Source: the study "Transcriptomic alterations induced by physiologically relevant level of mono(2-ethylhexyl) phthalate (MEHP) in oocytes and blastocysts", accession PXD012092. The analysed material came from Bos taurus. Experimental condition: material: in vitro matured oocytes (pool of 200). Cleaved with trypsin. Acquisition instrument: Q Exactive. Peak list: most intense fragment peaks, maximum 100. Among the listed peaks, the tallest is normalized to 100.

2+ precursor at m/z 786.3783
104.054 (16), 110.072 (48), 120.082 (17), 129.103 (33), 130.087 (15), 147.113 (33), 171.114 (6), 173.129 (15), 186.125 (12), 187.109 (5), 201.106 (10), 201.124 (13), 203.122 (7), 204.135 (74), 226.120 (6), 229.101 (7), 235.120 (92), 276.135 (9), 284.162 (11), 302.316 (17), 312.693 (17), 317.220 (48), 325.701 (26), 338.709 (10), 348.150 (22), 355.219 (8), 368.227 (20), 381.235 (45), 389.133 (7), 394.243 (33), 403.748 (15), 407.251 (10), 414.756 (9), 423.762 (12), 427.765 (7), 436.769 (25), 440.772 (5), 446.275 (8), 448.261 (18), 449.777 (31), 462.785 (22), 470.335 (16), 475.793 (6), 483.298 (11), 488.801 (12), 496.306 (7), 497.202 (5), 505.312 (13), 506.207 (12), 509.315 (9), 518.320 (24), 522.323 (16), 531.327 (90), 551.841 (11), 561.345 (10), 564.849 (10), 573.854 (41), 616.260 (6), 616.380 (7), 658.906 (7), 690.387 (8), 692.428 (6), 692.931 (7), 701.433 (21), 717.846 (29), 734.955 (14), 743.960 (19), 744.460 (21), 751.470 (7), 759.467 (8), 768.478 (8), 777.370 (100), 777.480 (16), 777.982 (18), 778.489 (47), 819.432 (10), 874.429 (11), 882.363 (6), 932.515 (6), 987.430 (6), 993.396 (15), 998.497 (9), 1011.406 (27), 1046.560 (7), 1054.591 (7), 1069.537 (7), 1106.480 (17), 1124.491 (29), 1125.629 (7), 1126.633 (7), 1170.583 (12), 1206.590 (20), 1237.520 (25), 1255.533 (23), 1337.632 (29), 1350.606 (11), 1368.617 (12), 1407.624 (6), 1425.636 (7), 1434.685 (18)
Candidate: HPMC(cam)NIEELMLGK [99%]
Mods: carbamidomethylation on C4 | Formula: C66H110N18O20S3 | Monoisotopic mass: 1570.7306 Da | Error: +7.3 ppm | Intensity explained: 49% | Source protein: NACHT, LRR and PYD domains-containing protein 9 (NLRP9, Q288C4) | Protein's organism: Bos taurus | Neutral mass: 1570.742 Da | Order not fixed by the main ion series: none
Annotation: imm. M = 104.054, imm. H = 110.072, y1-18 = 129.103, y1-17 = 130.087, y1 = 147.113, int. LG = 171.114, y2-18 = 186.125, y2-17 = 187.109, int. PM-28 = 201.106, y2 = 204.135, int. PM = 229.101, b2 = 235.120, y3 = 317.220, b3-18 = 348.150, int. PMC(cam) = 389.133, y4 = 448.261, b8-18^2 = 497.202, b8^2 = 506.207, y5 = 561.345, int. PMC(cam)NI = 616.260, y6 = 690.387, y12^2 = 717.846, prec-18^2 = 777.370, y7 = 819.432, b7 = 882.363, y8 = 932.515, b8-18 = 993.396, b8 = 1011.406, y9 = 1046.560, b9-18 = 1106.480, b9 = 1124.491, y10 = 1206.590, b10-18 = 1237.520, b10 = 1255.533, y11 = 1337.632, b11-18 = 1350.606, b11 = 1368.617, b12-18 = 1407.624, b12 = 1425.636, y12 = 1434.685